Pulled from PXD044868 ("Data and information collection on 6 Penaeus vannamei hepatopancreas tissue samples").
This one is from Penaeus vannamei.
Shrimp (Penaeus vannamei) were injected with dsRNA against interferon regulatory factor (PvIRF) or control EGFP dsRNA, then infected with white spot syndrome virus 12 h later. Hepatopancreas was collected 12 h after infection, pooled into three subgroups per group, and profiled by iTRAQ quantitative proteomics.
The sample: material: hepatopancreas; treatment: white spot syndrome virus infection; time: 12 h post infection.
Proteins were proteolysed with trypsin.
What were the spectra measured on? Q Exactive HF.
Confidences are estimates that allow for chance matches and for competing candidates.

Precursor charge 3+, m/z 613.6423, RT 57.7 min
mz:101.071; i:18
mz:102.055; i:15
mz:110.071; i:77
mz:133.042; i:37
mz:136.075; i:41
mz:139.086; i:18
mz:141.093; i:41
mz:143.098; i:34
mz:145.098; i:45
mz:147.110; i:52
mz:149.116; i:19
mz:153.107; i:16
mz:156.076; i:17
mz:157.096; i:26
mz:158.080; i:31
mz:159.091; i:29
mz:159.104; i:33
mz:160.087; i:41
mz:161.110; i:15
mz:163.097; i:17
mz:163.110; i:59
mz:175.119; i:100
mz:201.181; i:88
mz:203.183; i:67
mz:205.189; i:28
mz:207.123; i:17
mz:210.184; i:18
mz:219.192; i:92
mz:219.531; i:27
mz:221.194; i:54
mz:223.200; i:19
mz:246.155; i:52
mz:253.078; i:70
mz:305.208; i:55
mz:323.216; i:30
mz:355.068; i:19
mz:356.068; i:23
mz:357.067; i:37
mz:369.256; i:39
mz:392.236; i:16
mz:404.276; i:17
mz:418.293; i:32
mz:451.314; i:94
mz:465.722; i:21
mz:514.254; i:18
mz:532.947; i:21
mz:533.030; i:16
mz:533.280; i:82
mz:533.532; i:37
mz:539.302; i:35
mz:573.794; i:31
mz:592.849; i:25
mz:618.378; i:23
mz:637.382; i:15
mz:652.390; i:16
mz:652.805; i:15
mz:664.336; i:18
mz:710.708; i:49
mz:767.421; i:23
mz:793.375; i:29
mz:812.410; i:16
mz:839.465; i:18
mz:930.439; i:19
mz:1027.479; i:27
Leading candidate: (itraq8)-SFLC(cam)PHEEVFNR
Certainty: 0.99
Mods: an iTRAQ 8-plex tag on the N-terminus and carbamidomethylation on C4 | Elemental formula: C75[13C]7H123N22[15N]O23S | Calculated monoisotopic mass: 1837.9088 Da | Explained intensity: 23% | Backbone bonds with an ion: 9 of 11 | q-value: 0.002 | Measured neutral mass: 1837.905 Da | Cleavage: one end was not made by the enzyme | Order not fixed by the main ion series: V9-N11
Assigned peaks: {"175.119": "y1", "110.071": "imm. H", "305.208": "cleaved tag", "133.042": "imm. C(cam)", "539.302": "b2", "793.375": "y6", "1027.479": "y8", "465.722": "y7 2+", "930.439": "y7", "664.336": "y5", "514.254": "y8 2+", "812.410": "b4", "392.236": "b1", "652.390": "b3", "102.055": "imm. E", "652.805": "b8 2+"}